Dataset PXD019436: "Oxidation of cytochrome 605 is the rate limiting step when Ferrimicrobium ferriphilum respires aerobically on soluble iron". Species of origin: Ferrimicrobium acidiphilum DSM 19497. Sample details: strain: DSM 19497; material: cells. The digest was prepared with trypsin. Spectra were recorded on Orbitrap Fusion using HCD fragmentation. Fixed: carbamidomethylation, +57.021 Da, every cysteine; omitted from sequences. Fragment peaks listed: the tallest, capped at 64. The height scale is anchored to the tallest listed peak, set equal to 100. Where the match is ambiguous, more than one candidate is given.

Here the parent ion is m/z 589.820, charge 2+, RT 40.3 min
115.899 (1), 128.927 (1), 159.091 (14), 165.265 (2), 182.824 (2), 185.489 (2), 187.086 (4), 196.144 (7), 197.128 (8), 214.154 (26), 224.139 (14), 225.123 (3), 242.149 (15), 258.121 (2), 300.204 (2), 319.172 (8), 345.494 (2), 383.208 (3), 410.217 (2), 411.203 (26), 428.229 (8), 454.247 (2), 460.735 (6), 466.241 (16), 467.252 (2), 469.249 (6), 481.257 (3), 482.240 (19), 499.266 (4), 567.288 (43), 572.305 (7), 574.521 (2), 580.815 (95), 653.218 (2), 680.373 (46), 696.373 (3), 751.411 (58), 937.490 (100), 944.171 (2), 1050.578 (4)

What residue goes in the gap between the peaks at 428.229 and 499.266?
Here the gap is 71.037, a match for alanine (A) with its residue mass of 71.037.

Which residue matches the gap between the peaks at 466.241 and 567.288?
A gap of 101.047 fits threonine (T), residue mass 101.048.

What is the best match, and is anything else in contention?
QLWALTFGSR
Confidence: almost certain, 99%
Lower-ranked matches: n/a

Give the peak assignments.
imm(W) (159.091) | a2 (214.154) | b2-H2O (224.139) | b2-NH3 (225.123) | b2 (242.149) | y3 (319.172) | b3-H2O (410.217) | b3-NH3 (411.203) | b3 (428.229) | y8-NH3 2+ (460.735) | y4 (466.241) | y8 2+ (469.249) | b4-H2O (481.257) | b4-NH3 (482.240) | b4 (499.266) | y5 (567.288) | parent-H2O 2+ (580.815) | y6 (680.373) | b6-NH3 (696.373) | y7 (751.411) | y8 (937.490) | y9 (1050.578)